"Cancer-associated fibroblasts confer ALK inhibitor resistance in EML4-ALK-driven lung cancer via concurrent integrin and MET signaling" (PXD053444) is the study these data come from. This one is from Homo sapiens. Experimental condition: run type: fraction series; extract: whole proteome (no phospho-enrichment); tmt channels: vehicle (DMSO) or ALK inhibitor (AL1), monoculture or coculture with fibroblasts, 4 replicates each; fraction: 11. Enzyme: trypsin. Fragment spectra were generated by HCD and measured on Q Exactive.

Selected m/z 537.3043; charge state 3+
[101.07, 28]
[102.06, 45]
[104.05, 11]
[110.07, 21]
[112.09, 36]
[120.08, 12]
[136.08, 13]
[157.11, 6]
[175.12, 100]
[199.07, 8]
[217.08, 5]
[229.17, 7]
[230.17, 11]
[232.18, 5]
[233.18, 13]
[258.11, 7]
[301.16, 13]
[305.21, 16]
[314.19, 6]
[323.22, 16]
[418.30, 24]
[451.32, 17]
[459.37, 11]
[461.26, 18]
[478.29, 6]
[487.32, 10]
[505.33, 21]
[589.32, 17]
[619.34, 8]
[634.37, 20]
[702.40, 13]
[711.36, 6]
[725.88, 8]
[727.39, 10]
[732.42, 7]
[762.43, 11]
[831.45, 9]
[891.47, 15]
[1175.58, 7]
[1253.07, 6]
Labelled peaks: {"175.12": "y1 +R", "478.29": "y3 +FR", "418.30": "b1 +[+304.2071]-L", "505.33": "b2 +S", "634.37": "b3 +E", "762.43": "b4 +Q", "891.47": "b5 +E", "157.11": "y1-18", "314.19": "y2-17", "461.26": "y3-17", "589.32": "y4-17", "702.40": "y5-17", "831.45": "y6-17", "1175.58": "y9-17", "487.32": "b2-18", "199.07": "SE-18 internal", "217.08": "SE internal", "258.11": "EQ internal", "101.07": "Q immonium", "102.06": "E immonium", "112.09": "R-17 immonium", "120.08": "F immonium", "305.21": "whole tag"}
Potential peptides: {"[+304.2071]-LSEQELQFRR": "99%"}
Modified residues: a TMTpro tag on the N-terminus | Calculated monoisotopic mass: 1608.8908 Da | Share of listed intensity explained: 71% | Backbone bonds with an ion: 7 of 9 | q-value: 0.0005 | Measured neutral mass: 1608.891 Da